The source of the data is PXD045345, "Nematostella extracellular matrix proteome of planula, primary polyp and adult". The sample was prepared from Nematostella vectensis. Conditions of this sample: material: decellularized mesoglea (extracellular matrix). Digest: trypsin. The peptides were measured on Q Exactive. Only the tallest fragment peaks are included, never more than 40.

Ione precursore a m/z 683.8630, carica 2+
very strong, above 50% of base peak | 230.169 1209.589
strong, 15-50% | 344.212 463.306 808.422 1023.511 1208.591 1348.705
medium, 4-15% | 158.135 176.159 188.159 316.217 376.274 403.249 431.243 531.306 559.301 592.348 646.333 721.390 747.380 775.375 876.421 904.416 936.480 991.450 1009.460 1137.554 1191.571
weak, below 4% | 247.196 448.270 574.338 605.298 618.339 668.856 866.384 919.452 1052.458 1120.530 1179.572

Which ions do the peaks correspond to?
  376.274 y1 +K[+229.1629]
  463.306 y2 +S
  592.348 y3 +E
  721.390 y4 +E
  808.422 y5 +S
  936.480 y6 +Q
  1023.511 y7 +S
  344.212 b1 +[+229.1629]-N
  431.243 b2 +S
  559.301 b3 +Q
  646.333 b4 +S
  775.375 b5 +E
  904.416 b6 +E
  991.450 b7 +S
  574.338 y3-H2O
  919.452 y6-NH3
  316.217 a1
  403.249 a2
  531.306 a3
  618.339 a4
  747.380 a5
  876.421 a6
  230.169 whole tag

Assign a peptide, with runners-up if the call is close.
[+229.1629]-NSQSEESK[+229.1629]
ID confidence: 0.99

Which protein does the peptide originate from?
14-3-3 domain-containing protein (NEMVEDRAFT_v1g104509, A7S4S2), residues 112 to 119.

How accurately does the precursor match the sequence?
Error -2.0 ppm vs. calculated m/z 683.8644.

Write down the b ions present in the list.
b1, b2, b3, b4, b5, b6 and b7.